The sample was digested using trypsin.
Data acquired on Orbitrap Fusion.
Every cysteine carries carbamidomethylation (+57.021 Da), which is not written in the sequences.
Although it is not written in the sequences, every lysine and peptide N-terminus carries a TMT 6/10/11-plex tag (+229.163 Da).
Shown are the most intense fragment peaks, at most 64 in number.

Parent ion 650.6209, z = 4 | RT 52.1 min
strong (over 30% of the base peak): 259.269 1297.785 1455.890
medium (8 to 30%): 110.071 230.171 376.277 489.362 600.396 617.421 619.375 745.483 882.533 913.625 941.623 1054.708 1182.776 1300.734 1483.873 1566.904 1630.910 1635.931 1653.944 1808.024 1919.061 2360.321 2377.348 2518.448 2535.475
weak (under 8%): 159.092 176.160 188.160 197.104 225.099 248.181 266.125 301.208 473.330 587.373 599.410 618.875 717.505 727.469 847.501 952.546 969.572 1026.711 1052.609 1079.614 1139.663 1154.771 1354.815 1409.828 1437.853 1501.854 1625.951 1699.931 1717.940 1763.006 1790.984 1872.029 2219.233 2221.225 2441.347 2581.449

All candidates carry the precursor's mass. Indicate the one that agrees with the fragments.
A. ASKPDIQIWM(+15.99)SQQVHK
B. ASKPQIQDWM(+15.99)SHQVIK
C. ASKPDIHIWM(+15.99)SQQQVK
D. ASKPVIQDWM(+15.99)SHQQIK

D - ASKPVIQDWM(+15.99)SHQQIK.

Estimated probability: 0.99
Fragment ions:
  110.071 Imm-H
  159.092 Imm-W
  197.104 int(SH-28)
  225.099 int(SH)
  230.171 intact tag
  266.125 int(HQ)
  301.208 b1
  376.277 y1
  489.362 y2
  599.410 y3-18
  600.396 y3-17
  617.421 y3
  717.505 a3
  727.469 y4-18
  882.533 y5
  913.625 a5
  941.623 b5
  952.546 y6-17
  969.572 y6
  1026.711 a6
  1052.609 y7-64
  1054.708 b6
  1154.771 a7
  1182.776 b7
  1297.785 b8
  1483.873 b9
  1566.904 b10-64
  1630.910 b10
  1653.944 b11-64
  1699.931 b11-18
  1717.940 b11
  1790.984 y13-64
  1919.061 b13-64